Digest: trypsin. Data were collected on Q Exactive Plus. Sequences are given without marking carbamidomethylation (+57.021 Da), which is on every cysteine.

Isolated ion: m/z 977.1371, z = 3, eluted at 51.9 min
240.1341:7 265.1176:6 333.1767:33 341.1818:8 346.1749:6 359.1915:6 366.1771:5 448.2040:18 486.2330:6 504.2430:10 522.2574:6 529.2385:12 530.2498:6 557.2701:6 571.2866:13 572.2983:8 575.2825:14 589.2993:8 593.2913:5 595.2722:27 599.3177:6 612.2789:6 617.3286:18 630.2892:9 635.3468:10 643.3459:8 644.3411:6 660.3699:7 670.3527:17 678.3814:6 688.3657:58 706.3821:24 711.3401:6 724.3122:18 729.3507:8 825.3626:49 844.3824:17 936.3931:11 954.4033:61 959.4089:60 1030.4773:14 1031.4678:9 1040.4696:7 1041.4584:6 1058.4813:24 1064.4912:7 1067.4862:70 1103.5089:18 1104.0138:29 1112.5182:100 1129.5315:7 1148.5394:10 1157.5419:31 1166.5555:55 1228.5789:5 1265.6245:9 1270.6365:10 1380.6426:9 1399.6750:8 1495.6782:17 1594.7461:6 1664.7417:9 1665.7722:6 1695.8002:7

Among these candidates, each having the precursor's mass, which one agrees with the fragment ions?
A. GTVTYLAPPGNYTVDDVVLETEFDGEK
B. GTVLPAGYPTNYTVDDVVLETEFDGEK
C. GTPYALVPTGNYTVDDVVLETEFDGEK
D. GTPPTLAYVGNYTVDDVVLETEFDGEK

A

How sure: firm, 99%
Fragment annotation: y3 at 333.1767, y4 at 448.2040, y5 at 595.2722, y6 at 724.3122, y7 at 825.3626, y8 at 954.4033, y9 at 1067.4862, y10 at 1166.5555, y11 at 1265.6245, y12 at 1380.6426, y13 at 1495.6782, y14 at 1594.7461, y15 at 1695.8002, y20++ at 1112.5182, b4 at 359.1915, b5 at 522.2574, b7 at 706.3821, y8-H2O at 936.3931, y10-H2O at 1148.5394, y20-H2O++ at 1103.5089, y20-NH3++ at 1104.0138, b3-H2O at 240.1341, b4-H2O at 341.1818, b5-H2O at 504.2430, b6-H2O at 617.3286, b7-H2O at 688.3657, a7 at 678.3814, internal TY at 265.1176, internal PPGN at 366.1771, internal PPGNY at 529.2385, internal PPGNYT at 630.2892